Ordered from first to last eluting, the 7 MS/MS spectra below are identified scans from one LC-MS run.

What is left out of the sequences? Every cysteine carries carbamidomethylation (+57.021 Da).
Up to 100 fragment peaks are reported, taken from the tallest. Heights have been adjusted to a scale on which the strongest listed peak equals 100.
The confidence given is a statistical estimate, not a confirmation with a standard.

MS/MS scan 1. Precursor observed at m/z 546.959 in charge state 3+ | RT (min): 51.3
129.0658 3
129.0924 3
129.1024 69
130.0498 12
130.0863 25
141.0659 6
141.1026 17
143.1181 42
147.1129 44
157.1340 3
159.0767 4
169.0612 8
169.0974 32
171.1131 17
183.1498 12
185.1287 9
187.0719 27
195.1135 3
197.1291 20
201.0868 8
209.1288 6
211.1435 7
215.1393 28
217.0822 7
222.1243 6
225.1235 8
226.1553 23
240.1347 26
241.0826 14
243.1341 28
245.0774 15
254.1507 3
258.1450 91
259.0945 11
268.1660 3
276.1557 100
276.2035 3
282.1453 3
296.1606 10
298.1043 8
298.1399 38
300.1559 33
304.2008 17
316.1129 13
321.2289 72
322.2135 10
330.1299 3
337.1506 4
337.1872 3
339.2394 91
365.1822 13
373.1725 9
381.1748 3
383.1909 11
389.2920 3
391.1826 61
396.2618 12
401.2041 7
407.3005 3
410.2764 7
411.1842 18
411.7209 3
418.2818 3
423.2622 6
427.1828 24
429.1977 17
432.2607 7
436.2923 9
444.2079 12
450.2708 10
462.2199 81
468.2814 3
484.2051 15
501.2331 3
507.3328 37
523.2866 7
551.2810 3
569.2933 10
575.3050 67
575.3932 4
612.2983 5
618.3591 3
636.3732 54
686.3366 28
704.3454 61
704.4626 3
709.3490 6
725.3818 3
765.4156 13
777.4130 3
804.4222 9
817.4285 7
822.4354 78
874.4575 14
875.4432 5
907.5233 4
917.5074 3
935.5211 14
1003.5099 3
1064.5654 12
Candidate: KPIPAEEGLELADEK, firm
Backbone bonds with an ion: 13 of 14; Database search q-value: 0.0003; Organism: Treponema denticola
Peak assignments:
* 129.1024 = y1-H2O
* 130.0863 = y1-NH3
* 141.1026 = internal PA-CO
* 143.1181 = internal GL-CO
* 147.1129 = y1
* 157.1340 = internal LA-CO
* 159.0767 = internal EG-CO
* 169.0612 = internal EG-H2O
* 169.0974 = internal PA
* 171.1131 = internal GL
* 183.1498 = internal PI-CO
* 185.1287 = internal LA
* 187.0719 = internal EG
* 201.0868 = internal AE
* 209.1288 = b2-NH3
* 211.1435 = internal PI
* 215.1393 = internal LE-CO
* 217.0822 = internal DE-CO
* 225.1235 = internal LE-H2O
* 226.1553 = b2
* 241.0826 = internal EE-H2O
* 243.1341 = internal LE
* 245.0774 = internal DE
* 258.1450 = y2-H2O
* 259.0945 = internal EE
* 276.1557 = y2
* 282.1453 = internal EGL-H2O
* 298.1043 = internal EEG-H2O
* 298.1399 = internal PAE
* 300.1559 = internal EGL
* 316.1129 = internal EEG
* 321.2289 = b3-H2O
* 322.2135 = b3-NH3
* 330.1299 = internal AEE
* 339.2394 = b3
* 373.1725 = y3-H2O
* 391.1826 = y3
* 411.7209 = b8^2
* 418.2818 = b4-H2O
* 427.1828 = internal PAEE
* 429.1977 = internal EEGL
* 436.2923 = b4
* 444.2079 = y4-H2O
* 462.2199 = y4
* 484.2051 = internal PAEEG
* 507.3328 = b5
* 575.3050 = y5
* 618.3591 = b6-H2O
* 636.3732 = b6
* 686.3366 = y6-H2O
* 704.3454 = y6
* 765.4156 = b7
* 804.4222 = b8-H2O
* 817.4285 = y7
* 822.4354 = b8
* 874.4575 = y8
* 907.5233 = a9
* 917.5074 = b9-H2O
* 935.5211 = b9
* 1064.5654 = b10

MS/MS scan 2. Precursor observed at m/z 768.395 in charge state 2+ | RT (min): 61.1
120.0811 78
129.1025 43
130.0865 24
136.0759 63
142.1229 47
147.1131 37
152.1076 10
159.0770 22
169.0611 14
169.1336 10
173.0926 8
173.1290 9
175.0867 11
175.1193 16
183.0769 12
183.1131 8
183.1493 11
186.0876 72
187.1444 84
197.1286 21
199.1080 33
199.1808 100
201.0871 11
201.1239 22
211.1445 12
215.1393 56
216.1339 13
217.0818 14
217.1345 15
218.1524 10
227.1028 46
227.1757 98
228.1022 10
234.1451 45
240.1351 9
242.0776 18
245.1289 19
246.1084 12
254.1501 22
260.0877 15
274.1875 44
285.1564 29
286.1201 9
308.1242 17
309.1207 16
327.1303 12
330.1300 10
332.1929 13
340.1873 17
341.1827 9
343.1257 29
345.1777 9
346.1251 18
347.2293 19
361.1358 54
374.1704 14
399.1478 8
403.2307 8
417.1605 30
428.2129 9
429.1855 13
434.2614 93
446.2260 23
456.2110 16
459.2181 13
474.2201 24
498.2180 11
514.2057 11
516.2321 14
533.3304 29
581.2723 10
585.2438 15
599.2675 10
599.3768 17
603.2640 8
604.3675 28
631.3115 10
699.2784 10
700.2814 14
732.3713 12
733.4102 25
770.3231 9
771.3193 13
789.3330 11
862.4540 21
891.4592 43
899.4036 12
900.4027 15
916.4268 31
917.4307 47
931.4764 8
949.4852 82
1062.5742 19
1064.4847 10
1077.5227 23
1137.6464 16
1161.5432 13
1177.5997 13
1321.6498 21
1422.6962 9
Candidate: ITGSDISEEAVSLSK, firm
Backbone bonds with an ion: 13 of 14; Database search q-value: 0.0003; Organism: Treponema denticola
Peak assignments:
* 129.1025 = y1-H2O
* 130.0865 = y1-NH3
* 147.1131 = y1
* 187.1444 = a2
* 197.1286 = b2-H2O
* 215.1393 = b2
* 216.1339 = y2-H2O
* 234.1451 = y2
* 242.0776 = internal GSD-H2O
* 246.1084 = internal TGS
* 254.1501 = b3-H2O
* 260.0877 = internal GSD
* 330.1300 = internal EEA
* 341.1827 = b4-H2O
* 346.1251 = internal SEE
* 347.2293 = y3
* 361.1358 = internal TGSD
* 417.1605 = internal SEEA
* 434.2614 = y4
* 446.2260 = a5
* 456.2110 = b5-H2O
* 474.2201 = b5
* 533.3304 = y5
* 604.3675 = y6
* 733.4102 = y7
* 862.4540 = y8
* 931.4764 = y9-H2O
* 949.4852 = y9
* 1062.5742 = y10
* 1177.5997 = y11
* 1321.6498 = y13
* 1422.6962 = y14

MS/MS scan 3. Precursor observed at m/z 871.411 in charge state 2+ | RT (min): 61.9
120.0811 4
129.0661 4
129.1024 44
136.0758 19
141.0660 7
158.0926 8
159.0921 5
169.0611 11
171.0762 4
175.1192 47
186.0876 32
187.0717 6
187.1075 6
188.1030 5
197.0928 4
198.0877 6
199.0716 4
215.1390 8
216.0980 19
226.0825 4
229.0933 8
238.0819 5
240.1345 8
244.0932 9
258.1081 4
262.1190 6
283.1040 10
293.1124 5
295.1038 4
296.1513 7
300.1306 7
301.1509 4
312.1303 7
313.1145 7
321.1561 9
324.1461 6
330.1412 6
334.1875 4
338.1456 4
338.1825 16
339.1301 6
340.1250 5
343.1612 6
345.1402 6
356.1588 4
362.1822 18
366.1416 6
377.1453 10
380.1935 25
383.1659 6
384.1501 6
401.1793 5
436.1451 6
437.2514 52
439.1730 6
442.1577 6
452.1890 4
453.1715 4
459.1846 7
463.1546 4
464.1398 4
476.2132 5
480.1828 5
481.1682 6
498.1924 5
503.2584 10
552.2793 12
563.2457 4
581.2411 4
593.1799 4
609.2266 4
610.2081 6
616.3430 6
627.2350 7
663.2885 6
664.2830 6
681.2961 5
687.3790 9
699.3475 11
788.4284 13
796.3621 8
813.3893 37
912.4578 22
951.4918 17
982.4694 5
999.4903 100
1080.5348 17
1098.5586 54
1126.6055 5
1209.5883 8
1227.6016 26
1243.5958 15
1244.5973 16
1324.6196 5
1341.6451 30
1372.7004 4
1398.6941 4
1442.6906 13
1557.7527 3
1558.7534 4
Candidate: ANNTNEVSVNFDVYR, firm
Backbone bonds with an ion: 13 of 14; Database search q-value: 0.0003; Organism: Treponema denticola
Peak assignments:
* 120.0811 = Imm-F
* 136.0758 = Imm-Y
* 158.0926 = a2
* 169.0611 = b2-NH3
* 175.1192 = y1
* 186.0876 = b2
* 187.1075 = internal VS
* 188.1030 = internal NT-CO
* 198.0877 = internal NT-H2O
* 216.0980 = internal NT
* 226.0825 = internal NE-H2O
* 229.0933 = internal NN
* 244.0932 = internal NE
* 262.1190 = internal NF
* 283.1040 = b3-NH3
* 300.1306 = b3
* 301.1509 = internal SVN
* 312.1303 = internal NNT-H2O
* 321.1561 = y2-NH3
* 330.1412 = internal NNT
* 338.1825 = y2
* 343.1612 = internal NEV
* 345.1402 = internal TNE
* 377.1453 = internal NFD
* 383.1659 = b4-H2O
* 384.1501 = b4-NH3
* 401.1793 = b4
* 437.2514 = y3
* 459.1846 = internal NTNE
* 476.2132 = internal VNFD
* 498.1924 = b5-NH3
* 552.2793 = y4
* 627.2350 = b6-NH3
* 699.3475 = y5
* 796.3621 = y6-NH3
* 813.3893 = y6
* 912.4578 = y7
* 982.4694 = y8-NH3
* 999.4903 = y8
* 1098.5586 = y9
* 1209.5883 = y10-H2O
* 1227.6016 = y10
* 1324.6196 = y11-NH3
* 1341.6451 = y11
* 1442.6906 = y12

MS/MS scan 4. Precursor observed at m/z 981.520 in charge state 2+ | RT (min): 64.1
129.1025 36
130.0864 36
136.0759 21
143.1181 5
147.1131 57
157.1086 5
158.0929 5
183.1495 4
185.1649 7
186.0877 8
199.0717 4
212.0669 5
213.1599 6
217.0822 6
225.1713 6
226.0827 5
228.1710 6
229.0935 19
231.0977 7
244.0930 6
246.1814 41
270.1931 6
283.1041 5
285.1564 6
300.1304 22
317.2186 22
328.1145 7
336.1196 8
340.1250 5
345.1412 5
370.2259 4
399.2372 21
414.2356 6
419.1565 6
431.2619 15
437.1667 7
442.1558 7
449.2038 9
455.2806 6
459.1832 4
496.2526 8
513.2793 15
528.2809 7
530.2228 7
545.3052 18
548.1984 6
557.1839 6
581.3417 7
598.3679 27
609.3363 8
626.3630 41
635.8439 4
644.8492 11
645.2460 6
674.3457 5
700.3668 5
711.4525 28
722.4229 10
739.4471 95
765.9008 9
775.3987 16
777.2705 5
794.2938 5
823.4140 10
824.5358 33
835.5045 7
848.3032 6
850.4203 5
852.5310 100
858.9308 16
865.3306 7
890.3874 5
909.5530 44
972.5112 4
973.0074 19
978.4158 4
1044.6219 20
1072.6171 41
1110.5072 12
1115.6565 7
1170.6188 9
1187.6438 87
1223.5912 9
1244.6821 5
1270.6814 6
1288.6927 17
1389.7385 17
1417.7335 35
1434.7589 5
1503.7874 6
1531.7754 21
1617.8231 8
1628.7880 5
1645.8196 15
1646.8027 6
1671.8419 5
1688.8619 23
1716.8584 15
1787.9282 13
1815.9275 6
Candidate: RIENIILGYDTENNAVK, firm
Backbone bonds with an ion: 15 of 16; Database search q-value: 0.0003; Organism: Treponema denticola
Peak assignments:
* 129.1025 = y1-H2O
* 130.0864 = y1-NH3
* 136.0759 = Imm-Y
* 147.1131 = y1
* 158.0929 = internal NA-CO
* 186.0877 = internal NA
* 199.0717 = internal DT-H2O
* 217.0822 = internal DT
* 226.0827 = internal EN-H2O
* 228.1710 = y2-H2O
* 229.0935 = internal NN
* 231.0977 = internal TE
* 244.0930 = internal EN
* 246.1814 = y2
* 270.1931 = b2
* 285.1564 = internal NAV
* 300.1304 = internal NNA
* 317.2186 = y3
* 336.1196 = internal GYD
* 345.1412 = internal TEN
* 399.2372 = b3
* 414.2356 = y4-NH3
* 431.2619 = y4
* 437.1667 = internal GYDT
* 449.2038 = internal LGYD
* 455.2806 = b8^2
* 459.1832 = internal TENN
* 496.2526 = b4-NH3
* 513.2793 = b4
* 528.2809 = y5-NH3
* 545.3052 = y5
* 598.3679 = a5
* 609.3363 = b5-NH3
* 626.3630 = b5
* 635.8439 = b11-H2O^2
* 644.8492 = b11^2
* 674.3457 = y6
* 700.3668 = b12-H2O^2
* 711.4525 = a6
* 722.4229 = b6-NH3
* 739.4471 = b6
* 775.3987 = y7
* 823.4140 = b14^2
* 824.5358 = a7
* 835.5045 = b7-NH3
* 850.4203 = b15-NH3^2
* 852.5310 = b7
* 858.9308 = b15^2
* 909.5530 = b8
* 972.5112 = precursor-H2O^2
* 973.0074 = precursor-NH3^2
* 1044.6219 = a9
* 1072.6171 = b9
* 1110.5072 = y10
* 1170.6188 = b10-NH3
* 1187.6438 = b10
* 1223.5912 = y11
* 1270.6814 = b11-H2O
* 1288.6927 = b11
* 1389.7385 = a12
* 1417.7335 = b12
* 1503.7874 = a13
* 1531.7754 = b13
* 1617.8231 = a14
* 1628.7880 = b14-NH3
* 1645.8196 = b14
* 1688.8619 = a15
* 1716.8584 = b15
* 1787.9282 = y16-H2O
* 1815.9275 = b16

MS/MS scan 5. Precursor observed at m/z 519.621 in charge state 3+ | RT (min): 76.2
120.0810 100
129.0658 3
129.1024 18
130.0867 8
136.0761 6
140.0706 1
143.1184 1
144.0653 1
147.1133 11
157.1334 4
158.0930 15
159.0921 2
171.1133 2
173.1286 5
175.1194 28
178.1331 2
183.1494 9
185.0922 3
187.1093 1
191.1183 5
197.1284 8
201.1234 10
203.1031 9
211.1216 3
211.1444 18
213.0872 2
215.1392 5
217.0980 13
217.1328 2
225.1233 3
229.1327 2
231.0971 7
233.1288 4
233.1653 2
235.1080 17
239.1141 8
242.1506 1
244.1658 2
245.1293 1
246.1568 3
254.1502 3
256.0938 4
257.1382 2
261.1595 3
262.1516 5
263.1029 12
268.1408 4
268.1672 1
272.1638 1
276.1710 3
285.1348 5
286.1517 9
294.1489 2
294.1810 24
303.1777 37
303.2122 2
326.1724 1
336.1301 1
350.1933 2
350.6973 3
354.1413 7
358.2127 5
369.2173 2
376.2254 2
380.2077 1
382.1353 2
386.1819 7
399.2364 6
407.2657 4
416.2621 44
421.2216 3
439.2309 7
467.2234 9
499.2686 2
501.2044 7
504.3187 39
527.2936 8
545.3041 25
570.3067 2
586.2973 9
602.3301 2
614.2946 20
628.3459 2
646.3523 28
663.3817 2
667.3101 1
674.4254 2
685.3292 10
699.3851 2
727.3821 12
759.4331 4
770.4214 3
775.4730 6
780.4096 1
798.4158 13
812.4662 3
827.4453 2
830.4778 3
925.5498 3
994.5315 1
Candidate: LDTHFLALTELGAR, firm
Backbone bonds with an ion: 10 of 13; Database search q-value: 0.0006; Organism: Treponema denticola
Peak assignments:
* 120.0810 = Imm-F
* 129.0658 = internal GA
* 143.1184 = internal LG-CO
* 158.0930 = y1-NH3
* 171.1133 = internal LG
* 175.1194 = y1
* 197.1284 = internal LT-H2O
* 201.1234 = a2
* 203.1031 = internal TE-CO
* 213.0872 = internal TE-H2O
* 215.1392 = internal LT
* 229.1327 = y2-NH3
* 231.0971 = internal TE
* 233.1653 = internal FL-CO
* 239.1141 = internal TH
* 242.1506 = internal LGA
* 246.1568 = y2
* 257.1382 = internal HF-CO
* 261.1595 = internal FL
* 285.1348 = internal HF
* 286.1517 = y3-NH3
* 303.1777 = y3
* 336.1301 = internal DTH-H2O
* 354.1413 = internal DTH
* 386.1819 = internal THF
* 399.2364 = y4-NH3
* 416.2621 = y4
* 439.2309 = a4
* 467.2234 = b4
* 499.2686 = internal THFL
* 527.2936 = y5-H2O
* 545.3041 = y5
* 586.2973 = a5
* 614.2946 = b5
* 628.3459 = y6-H2O
* 646.3523 = y6
* 699.3851 = a6
* 727.3821 = b6
* 759.4331 = y7
* 770.4214 = a7
* 780.4096 = b7-H2O
* 798.4158 = b7
* 812.4662 = y8-H2O
* 830.4778 = y8
* 925.5498 = y9-H2O
* 994.5315 = b9-H2O
Probable co-eluting peptide: FDTGIPLFK, 2+, precursor 519.29. Ions: y1 147.1133, b2 263.1029, y2 294.1810, y3 407.2657, y4 504.3187, y6 674.4254, y7 775.4730

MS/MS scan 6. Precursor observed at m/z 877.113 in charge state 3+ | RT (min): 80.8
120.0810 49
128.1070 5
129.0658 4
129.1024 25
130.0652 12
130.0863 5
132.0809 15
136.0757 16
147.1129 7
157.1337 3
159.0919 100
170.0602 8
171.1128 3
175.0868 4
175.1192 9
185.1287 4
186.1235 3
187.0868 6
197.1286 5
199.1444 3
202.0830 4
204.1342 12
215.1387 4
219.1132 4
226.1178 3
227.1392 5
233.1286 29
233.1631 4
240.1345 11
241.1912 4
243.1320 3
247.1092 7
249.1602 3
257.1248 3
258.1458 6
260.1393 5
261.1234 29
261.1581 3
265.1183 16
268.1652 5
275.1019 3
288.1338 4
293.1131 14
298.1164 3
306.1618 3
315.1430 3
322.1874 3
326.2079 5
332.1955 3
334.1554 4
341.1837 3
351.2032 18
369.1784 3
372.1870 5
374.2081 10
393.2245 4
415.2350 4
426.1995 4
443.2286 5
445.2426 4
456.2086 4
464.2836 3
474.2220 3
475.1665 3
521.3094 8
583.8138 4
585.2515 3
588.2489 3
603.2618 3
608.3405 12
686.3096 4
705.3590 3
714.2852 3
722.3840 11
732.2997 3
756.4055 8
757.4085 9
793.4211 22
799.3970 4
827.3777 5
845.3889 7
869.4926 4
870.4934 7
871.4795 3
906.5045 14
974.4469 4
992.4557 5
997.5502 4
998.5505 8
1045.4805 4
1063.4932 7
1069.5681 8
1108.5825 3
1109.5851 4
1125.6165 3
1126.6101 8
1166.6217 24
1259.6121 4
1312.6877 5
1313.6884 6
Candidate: EKTDEELFALTWPYIANSGLFGK, firm
Backbone bonds with an ion: 18 of 22; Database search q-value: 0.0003; Organism: Treponema denticola
Peak assignments:
* 120.0810 = Imm-F
* 129.1024 = y1-H2O
* 130.0863 = y1-NH3
* 136.0757 = Imm-Y
* 147.1129 = y1
* 157.1337 = internal AL-CO
* 159.0919 = Imm-W
* 171.1128 = internal GL
* 185.1287 = internal AL
* 186.1235 = y2-H2O
* 197.1286 = internal LT-H2O
* 202.0830 = internal NS
* 204.1342 = y2
* 215.1387 = internal LT
* 219.1132 = internal FA
* 233.1286 = internal PY-CO
* 240.1345 = b2-H2O
* 243.1320 = internal EL
* 258.1458 = b2
* 260.1393 = internal TW-CO
* 261.1234 = internal PY
* 261.1581 = y5^2
* 288.1338 = internal TW
* 332.1955 = internal LFA
* 341.1837 = b3-H2O
* 351.2032 = y3
* 372.1870 = internal NSGL
* 374.2081 = internal PYI
* 445.2426 = y9-NH3^2
* 456.2086 = b4-H2O
* 464.2836 = y4
* 474.2220 = b4
* 475.1665 = internal TDEE
* 521.3094 = y5
* 583.8138 = y11^2
* 585.2515 = b5-H2O
* 603.2618 = b5
* 608.3405 = y6
* 705.3590 = y7-NH3
* 722.3840 = y7
* 732.2997 = b6
* 793.4211 = y8
* 827.3777 = b7-H2O
* 845.3889 = b7
* 906.5045 = y9
* 974.4469 = b8-H2O
* 992.4557 = b8
* 1045.4805 = b9-H2O
* 1063.4932 = b9
* 1069.5681 = y10
* 1166.6217 = y11
* 1259.6121 = b11-H2O

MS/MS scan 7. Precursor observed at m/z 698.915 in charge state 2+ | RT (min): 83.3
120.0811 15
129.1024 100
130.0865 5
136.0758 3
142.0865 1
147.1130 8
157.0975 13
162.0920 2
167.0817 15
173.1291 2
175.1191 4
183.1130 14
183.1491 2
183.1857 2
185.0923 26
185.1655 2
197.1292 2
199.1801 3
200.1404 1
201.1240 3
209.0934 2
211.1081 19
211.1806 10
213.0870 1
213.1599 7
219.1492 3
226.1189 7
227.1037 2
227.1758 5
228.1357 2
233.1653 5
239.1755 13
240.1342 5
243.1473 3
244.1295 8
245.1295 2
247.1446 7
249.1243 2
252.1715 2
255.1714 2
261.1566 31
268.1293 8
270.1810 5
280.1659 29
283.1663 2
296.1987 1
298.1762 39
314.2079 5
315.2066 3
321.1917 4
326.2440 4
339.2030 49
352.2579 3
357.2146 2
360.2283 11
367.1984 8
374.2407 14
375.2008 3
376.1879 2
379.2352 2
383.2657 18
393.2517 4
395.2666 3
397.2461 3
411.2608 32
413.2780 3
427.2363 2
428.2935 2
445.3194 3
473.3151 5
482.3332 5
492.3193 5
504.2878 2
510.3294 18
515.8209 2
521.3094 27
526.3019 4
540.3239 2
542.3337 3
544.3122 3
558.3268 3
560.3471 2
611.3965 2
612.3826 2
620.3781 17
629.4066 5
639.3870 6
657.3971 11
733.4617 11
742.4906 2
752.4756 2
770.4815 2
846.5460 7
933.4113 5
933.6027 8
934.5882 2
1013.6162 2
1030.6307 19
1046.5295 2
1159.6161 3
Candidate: [Gln->pyro-Glu]-QVGVPSIIVFLNK, firm
Backbone bonds with an ion: 10 of 12; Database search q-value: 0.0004; Organism: Treponema denticola
Peak assignments:
* 120.0811 = Imm-F
* 129.1024 = y1-H2O
* 130.0865 = y1-NH3
* 147.1130 = y1
* 183.1130 = a2
* 211.1081 = b2
* 240.1342 = a3
* 243.1473 = y2-H2O
* 244.1295 = y2-NH3
* 261.1566 = y2
* 268.1293 = b3
* 280.1659 = internal PSI-H2O
* 296.1987 = internal SII-H2O
* 298.1762 = internal PSI
* 314.2079 = internal SII
* 326.2440 = internal IIV
* 339.2030 = a4
* 357.2146 = y3-NH3
* 360.2283 = internal IVF
* 367.1984 = b4
* 374.2407 = y3
* 375.2008 = internal FLN
* 397.2461 = internal VPSI
* 411.2608 = internal PSII
* 413.2780 = internal SIIV
* 473.3151 = internal IIVF
* 504.2878 = y4-NH3
* 510.3294 = internal PSIIV
* 515.8209 = y9^2
* 521.3094 = y4
* 620.3781 = y5
* 657.3971 = internal PSIIVF
* 733.4617 = y6
* 846.5460 = y7
* 1030.6307 = y9

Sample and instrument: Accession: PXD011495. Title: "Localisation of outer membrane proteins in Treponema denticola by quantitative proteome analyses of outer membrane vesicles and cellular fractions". The sample derives from Treponema denticola ATCC 35405. Experimental condition: strain: ATCC 35405. Protease for the digest: trypsin. MS instrument: Q Exactive | fragmentation: HCD.